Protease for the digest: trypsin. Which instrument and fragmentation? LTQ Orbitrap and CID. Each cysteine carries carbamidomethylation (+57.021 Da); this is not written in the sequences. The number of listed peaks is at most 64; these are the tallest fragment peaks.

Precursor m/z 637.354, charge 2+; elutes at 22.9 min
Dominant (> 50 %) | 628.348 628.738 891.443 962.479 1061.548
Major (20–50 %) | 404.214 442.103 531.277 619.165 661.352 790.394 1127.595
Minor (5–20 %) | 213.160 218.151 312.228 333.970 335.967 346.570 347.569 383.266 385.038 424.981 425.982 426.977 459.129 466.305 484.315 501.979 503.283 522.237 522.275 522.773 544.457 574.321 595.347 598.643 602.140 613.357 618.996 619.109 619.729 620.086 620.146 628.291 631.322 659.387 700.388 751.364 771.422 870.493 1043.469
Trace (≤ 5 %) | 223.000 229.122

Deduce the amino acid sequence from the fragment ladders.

Precursor (2+) at m/z 637.354: neutral mass 1272.693 Da.

The y ladder begins at 19.018 (water plus a proton) and is read from the C-terminus:
y2 218.151: +199.133 = possibly A + K
y 404.214: +186.063 = possibly W, or A + D, or E + G
y 503.283: +99.069 = V
y 574.321: +71.038 = A
y 661.352: +87.031 = S
y 790.394: +129.042 = E
y 891.443: +101.049 = T
y 962.479: +71.036 = A
y 1061.548: +99.069 = V
Last y ion to whole peptide (MH+): 212.15 = possibly L/I + V

The b series goes from the N-terminus, and its starting value is a proton (1.007):
b2 213.160: +212.153 = possibly L/I + V
b3 312.228: +99.068 = V
b4 383.266: +71.038 = A
b5 484.315: +101.049 = T
b6 613.357: +129.042 = E
b7 700.388: +87.031 = S
b8 771.422: +71.034 = A
b9 870.493: +99.071 = V
b 1127.595: +257.102 = possibly A + W, or C(+57.02) + P, or E + Q
Remainder from the last b ion to MH+ minus water: 128.10 = K

b 1127.595 plus y 218.151 differs from the neutral mass plus two protons by 71.04 = A

Sequence with mass gaps: <gap 212.153>VATESAV<gap 186.063>AK.

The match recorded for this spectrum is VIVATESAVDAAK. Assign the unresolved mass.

VI accounts for the 212.153 gap (calc. 212.152).
DA accounts for the 186.063 gap (calc. 186.064).
Total: 1272.693 Da calculated, 1272.693 Da from the precursor.

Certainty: confident
Matched peaks: y2 +AK (218.151), y4 +DA (404.214), y5 +V (503.283), y6 +A (574.321), y7 +S (661.352), y8 +E (790.394), y9 +T (891.443), y10 +A (962.479), y11 +V (1061.548), y11++ (531.277), b2 +VI (213.160), b3 +V (312.228), b4 +A (383.266), b5 +T (484.315), b6 +E (613.357), b7 +S (700.388), b8 +A (771.422), b9 +V (870.493), b12 +DAA (1127.595), y11-H2O++ (522.275), b5-H2O (466.305), b6-H2O (595.347), prec-H2O++ (628.348), y11-H2O++ iso1 (522.773)